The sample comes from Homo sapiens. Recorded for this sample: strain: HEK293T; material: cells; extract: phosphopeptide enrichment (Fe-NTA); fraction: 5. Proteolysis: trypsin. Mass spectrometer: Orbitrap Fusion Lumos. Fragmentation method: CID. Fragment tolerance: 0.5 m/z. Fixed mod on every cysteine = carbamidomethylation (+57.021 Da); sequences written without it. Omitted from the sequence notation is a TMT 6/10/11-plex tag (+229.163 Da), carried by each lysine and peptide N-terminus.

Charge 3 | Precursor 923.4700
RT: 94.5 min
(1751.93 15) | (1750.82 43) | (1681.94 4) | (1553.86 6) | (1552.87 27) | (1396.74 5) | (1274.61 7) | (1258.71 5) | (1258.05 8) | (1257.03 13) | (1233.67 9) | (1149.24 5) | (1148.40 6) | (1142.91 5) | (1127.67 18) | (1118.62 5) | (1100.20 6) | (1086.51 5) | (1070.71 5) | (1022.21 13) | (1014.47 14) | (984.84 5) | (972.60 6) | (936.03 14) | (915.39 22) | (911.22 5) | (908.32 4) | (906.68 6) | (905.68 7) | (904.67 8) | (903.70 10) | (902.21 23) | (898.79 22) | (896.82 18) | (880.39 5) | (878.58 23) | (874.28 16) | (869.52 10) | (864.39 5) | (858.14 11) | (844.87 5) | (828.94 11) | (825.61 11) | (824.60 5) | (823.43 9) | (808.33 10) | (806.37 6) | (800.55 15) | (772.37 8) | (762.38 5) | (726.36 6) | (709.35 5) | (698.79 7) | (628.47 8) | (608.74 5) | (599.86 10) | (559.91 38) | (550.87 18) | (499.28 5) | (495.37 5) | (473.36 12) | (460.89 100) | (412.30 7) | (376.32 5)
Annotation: 376.32 is y1 | 473.36 is y2 | 726.36 is y4 | 823.43 is y5 | 412.30 is y5++ | 460.89 is y6++ | 628.47 is b4 | 800.55 is b6 | 915.39 is b7 | 1014.47 is b8 | 1127.67 is b9 | 1274.61 is b10 | 1552.87 is b12 | 1681.94 is b13 | 903.70 is y6-NH3 | 495.37 is y7-H3PO4++ | 1118.62 is y8-H3PO4 | 559.91 is y8-H3PO4++ | 1233.67 is y9-H3PO4 | 1396.74 is y10-H3PO4 | 698.79 is y10-H3PO4++ | 828.94 is y12-H3PO4++ | 936.03 is y14-H3PO4++ | 1086.51 is y17-H3PO4++ | 1750.82 is b14-H3PO4 | 772.37 is y11-H3PO4++ or a6 | 1022.21 is b16++ or y16-H3PO4++ | 824.60 is y5 isotope | 1553.86 is b12 isotope | 1751.93 is b14-H3PO4 isotope
Suggested sequence: GVLEGDDVLFYDES(+79.97)PPPRPK, secure, 99%
Chemical formula: C117[13C]8H193N26[15N]2O40P
Share of listed intensity explained: 59%
Backbone bonds with an ion: 13 of 19
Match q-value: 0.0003
Protein match: Protein MCM10 homolog (MCM10, Q7L590)
Protein's organism: Homo sapiens
Measured neutral mass: 2767.388 Da
Stretches of unproven order: G1-E4, G5-D6, Y11-D12, P17-R18